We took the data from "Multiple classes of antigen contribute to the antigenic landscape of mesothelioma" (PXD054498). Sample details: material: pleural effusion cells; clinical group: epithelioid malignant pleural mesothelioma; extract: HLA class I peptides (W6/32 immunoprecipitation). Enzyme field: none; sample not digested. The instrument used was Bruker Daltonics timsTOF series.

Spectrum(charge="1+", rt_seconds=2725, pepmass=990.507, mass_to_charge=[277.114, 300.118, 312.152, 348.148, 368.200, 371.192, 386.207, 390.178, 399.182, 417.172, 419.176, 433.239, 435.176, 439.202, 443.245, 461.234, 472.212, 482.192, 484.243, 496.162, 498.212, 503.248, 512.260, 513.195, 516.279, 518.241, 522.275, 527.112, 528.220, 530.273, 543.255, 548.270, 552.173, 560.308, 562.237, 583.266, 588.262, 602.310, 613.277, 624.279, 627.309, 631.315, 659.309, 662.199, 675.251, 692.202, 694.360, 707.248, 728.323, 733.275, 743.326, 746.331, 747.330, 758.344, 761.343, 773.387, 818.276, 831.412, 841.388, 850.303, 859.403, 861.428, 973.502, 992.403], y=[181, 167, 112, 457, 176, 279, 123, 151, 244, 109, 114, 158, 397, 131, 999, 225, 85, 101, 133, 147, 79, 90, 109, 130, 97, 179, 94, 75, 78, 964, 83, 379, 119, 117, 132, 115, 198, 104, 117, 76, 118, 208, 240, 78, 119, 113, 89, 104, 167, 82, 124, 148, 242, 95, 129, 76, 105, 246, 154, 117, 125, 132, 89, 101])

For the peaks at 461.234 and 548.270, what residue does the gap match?
The spacing comes out at 87.036. That corresponds to serine (S), residue mass 87.032.

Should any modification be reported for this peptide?
Negative.

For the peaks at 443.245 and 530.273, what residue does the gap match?
The match is serine (S): gap 87.028, residue mass 87.032.

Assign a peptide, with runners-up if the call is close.
FEAISPDVL [almost certain, 99%]

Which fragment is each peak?
b_2+ 277.114, int(SPD) 300.118, int(PDV) 312.152, b_3+ 348.148, int(SPDV) 399.182, a_4+ 433.239, y_4+ 443.245, b_4+ 461.234, y_5-H2O+ 512.260, y_5+ 530.273, b_5+ 548.270, b_6-H2O+ 627.309, a_8+ 831.412, b_8-H2O+ 841.388, b_8+ 859.403

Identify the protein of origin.
KN motif and ankyrin repeat domain-containing protein 1 (KANK1, Q14678), residues 1143 to 1151.

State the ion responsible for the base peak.
m/z 443.245 represents y_4+, namely the last 4 residues (PDVL), charge 1+.

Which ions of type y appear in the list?
y4 and y5.